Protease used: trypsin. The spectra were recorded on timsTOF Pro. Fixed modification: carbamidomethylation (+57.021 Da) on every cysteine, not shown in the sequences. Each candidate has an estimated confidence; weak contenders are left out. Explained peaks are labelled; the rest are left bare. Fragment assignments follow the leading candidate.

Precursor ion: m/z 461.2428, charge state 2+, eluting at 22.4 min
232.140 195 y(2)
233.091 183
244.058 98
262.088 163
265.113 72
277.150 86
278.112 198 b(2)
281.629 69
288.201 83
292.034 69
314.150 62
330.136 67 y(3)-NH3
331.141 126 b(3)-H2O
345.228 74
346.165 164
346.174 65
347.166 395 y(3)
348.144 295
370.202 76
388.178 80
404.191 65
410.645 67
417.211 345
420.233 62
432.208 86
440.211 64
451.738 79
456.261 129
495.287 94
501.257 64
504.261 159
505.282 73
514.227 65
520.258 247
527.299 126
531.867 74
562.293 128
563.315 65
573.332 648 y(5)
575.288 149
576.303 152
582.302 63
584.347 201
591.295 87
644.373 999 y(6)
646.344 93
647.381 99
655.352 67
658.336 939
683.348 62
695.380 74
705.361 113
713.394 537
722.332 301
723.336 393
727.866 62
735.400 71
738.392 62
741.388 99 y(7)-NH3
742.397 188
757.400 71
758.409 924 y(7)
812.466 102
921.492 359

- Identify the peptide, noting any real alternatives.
  1. YNALIDGR | almost certain

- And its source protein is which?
  Family 67 glycosyl hydrolase protein (CCNA_00578, A0A0H3C783), residues 615 to 622.

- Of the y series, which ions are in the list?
  y2, y3, y5, y6 and y7.